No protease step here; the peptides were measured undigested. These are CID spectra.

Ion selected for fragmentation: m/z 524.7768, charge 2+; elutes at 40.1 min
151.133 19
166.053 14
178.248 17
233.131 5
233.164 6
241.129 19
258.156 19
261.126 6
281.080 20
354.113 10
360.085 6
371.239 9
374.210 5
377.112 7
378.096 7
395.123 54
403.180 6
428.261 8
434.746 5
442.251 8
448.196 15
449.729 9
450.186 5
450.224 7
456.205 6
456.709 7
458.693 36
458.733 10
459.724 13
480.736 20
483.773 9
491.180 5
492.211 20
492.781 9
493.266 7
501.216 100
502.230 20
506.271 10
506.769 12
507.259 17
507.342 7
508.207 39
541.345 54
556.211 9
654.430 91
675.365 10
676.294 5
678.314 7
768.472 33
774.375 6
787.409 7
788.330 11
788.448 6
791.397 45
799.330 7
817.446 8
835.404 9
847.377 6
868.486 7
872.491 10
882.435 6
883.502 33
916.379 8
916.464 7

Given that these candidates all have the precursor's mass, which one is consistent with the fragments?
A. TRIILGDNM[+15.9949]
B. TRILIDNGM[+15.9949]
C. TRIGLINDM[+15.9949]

The answer is C.

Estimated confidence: 0.99
Fragment matches:
y1: 166.053
b2-NH3: 241.129
b2: 258.156
y2: 281.080
b3: 371.239
y3-H2O: 377.112
y3-NH3: 378.096
y3: 395.123
b4: 428.261
b8++: 442.251
y4-NH3: 491.180
precursor-CH4SO++: 492.781
y4: 508.207
b5: 541.345
b6: 654.430
y6: 678.314
b7: 768.472
y7-NH3: 774.375
y7: 791.397
b8: 883.502